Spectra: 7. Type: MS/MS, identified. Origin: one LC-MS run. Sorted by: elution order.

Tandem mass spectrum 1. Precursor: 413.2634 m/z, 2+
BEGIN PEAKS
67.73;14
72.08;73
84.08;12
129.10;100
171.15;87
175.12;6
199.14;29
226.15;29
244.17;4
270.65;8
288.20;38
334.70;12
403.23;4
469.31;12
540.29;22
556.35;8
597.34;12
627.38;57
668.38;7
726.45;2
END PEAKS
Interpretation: VVASPKPK
P(correct): 0.99
Runners-up: none
Fragment assignments:
ion	m/z
imm(V)	72.08
imm(K-NH3)	84.08
y1-H2O+	129.10
a2+	171.15
b2+	199.14
y2-H2O+	226.15
y2+	244.17
y4+	469.31
y5+	556.35
y6+	627.38
y7+	726.45

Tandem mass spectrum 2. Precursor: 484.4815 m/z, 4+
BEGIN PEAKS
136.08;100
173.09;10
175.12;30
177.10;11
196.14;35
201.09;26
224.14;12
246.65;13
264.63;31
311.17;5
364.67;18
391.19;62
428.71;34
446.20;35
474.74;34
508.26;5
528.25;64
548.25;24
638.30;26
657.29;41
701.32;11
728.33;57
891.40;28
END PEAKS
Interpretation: [-17.0265]-QLSKAEAEGFYAEHSER
P(correct): 0.90
Runners-up: none
Fragment assignments:
ion	m/z
imm(Y)	136.08
int AE-CO	173.09
y1+	175.12
int AE	201.09
y4++	264.63
y6++	364.67
y3+	391.19
y7++	446.20
y4+	528.25
y9++	548.25
y5+	657.29
y6+	728.33
y7+	891.40

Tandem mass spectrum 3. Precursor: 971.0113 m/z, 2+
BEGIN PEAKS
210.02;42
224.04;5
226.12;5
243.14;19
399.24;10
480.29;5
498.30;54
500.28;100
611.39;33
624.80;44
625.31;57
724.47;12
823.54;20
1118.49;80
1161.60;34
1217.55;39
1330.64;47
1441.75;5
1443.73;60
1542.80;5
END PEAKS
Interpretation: GVNKVILVGTC[+57.0215]GQDPEVR
P(correct): 0.90
Runners-up: none
Fragment assignments:
ion	m/z
a3+	243.14
b4+	399.24
b5-H2O+	480.29
b5+	498.30
y4+	500.28
b6+	611.39
b7+	724.47
b8+	823.54
y10+	1118.49
y11+	1217.55
y12+	1330.64
b14+	1441.75
y13+	1443.73
y14+	1542.80

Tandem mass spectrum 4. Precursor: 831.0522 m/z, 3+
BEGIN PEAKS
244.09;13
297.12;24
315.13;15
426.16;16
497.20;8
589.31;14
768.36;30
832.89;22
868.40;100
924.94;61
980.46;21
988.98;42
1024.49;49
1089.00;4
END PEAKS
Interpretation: EANEAQIAEGADDDRFPVYPQR
P(correct): 0.90
Runners-up: none
Fragment assignments:
ion	m/z
int NE	244.09
b3-H2O+	297.12
b3+	315.13
b4-H2O+	426.16
b5-H2O+	497.20
y9++	589.31
y13++	768.36
y14++	832.89
y15++	868.40
y16++	924.94
y17-NH3++	980.46
y17++	988.98
y18++	1024.49
y19++	1089.00

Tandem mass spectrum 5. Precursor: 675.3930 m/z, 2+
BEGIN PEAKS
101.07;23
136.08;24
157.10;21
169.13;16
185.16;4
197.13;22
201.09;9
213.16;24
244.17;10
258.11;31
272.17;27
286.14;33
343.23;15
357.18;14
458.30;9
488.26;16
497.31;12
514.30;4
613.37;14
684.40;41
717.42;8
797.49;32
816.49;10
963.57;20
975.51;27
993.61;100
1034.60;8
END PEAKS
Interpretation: VGEAPVIAVIEPR
P(correct): 0.99
Runners-up: none
Fragment assignments:
ion	m/z
b2+	157.10
int PV-CO	169.13
int VI-CO	185.16
int PV	197.13
int EA	201.09
int VI	213.16
int GEA	258.11
y2+	272.17
b3+	286.14
b4+	357.18
y9++	497.31
y4+	514.30
y5+	613.37
y6+	684.40
y7+	797.49
y9+	993.61
Looks chimeric with: TSQAFVVFQPVK (2+, m/z 675.87): y3+ 343.23, y7+ 816.49, y8+ 963.57, y9+ 1034.60

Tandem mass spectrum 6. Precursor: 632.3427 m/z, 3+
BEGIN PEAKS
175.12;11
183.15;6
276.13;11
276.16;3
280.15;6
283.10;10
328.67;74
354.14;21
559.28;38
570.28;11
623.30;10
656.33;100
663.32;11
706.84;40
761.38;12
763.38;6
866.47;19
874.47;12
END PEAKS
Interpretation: ATLGLIETETPLPPGETR
P(correct): 0.90
Runners-up: none
Fragment assignments:
ion	m/z
y1+	175.12
y2+	276.16
y5++	280.15
y6++	328.67
y5+	559.28
y6+	656.33
y8+	866.47

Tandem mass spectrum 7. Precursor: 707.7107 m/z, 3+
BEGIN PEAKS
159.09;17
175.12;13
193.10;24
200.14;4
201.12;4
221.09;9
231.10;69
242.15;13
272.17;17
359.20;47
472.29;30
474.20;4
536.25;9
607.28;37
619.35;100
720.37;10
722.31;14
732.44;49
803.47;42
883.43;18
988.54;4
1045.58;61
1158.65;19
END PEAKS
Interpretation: VSFEAGMIQLGGQAIFLSPR
P(correct): 0.99
Runners-up: none
Fragment assignments:
ion	m/z
y1+	175.12
int LS	201.12
int IQ	242.15
y2+	272.17
y3+	359.20
y4+	472.29
y5+	619.35
b7+	722.31
y6+	732.44
y7+	803.47
y9+	988.54
y10+	1045.58
y11+	1158.65
Looks chimeric with: GYAWLDTGTHDSLLEASQYIATMER (4+, m/z 707.83): b2+ 221.09, y4+ 536.25, y5+ 607.28, y6+ 720.37, y7+ 883.43

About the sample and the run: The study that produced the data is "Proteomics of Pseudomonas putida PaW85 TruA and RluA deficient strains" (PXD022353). Sample origin: Pseudomonas putida KT2440. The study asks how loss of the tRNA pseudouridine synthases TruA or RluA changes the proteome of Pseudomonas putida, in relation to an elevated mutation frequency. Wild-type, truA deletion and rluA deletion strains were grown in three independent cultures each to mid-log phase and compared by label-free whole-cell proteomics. Sample conditions: strain: PaW85 (KT2440 isogenic); material: whole cells; genotype: truA deletion; medium: M9 glucose + casamino acids; time: mid-log phase. Protease: trypsin. The measurements were made on LTQ Orbitrap XL.